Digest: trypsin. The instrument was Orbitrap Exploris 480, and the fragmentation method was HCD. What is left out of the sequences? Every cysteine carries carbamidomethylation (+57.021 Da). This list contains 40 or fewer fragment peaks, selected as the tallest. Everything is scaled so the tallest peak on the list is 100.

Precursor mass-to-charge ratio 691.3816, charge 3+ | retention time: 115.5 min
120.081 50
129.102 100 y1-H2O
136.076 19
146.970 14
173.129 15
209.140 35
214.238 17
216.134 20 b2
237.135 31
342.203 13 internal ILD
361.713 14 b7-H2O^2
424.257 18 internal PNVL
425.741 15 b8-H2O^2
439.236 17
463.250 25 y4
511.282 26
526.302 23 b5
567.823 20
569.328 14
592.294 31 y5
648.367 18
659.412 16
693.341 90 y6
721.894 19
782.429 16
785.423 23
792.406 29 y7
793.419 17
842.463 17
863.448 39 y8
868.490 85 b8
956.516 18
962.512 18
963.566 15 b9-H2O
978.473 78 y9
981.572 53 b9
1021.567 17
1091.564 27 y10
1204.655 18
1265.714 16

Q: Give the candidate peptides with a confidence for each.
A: SKPNVLTQILDAVTETNTK, very strong, 99%

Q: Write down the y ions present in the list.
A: y4, y5, y6, y7, y8, y9 and y10.

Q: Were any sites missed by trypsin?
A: None.

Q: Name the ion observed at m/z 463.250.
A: m/z 463.250 is y4: the last 4 residues (TNTK), charge 1+.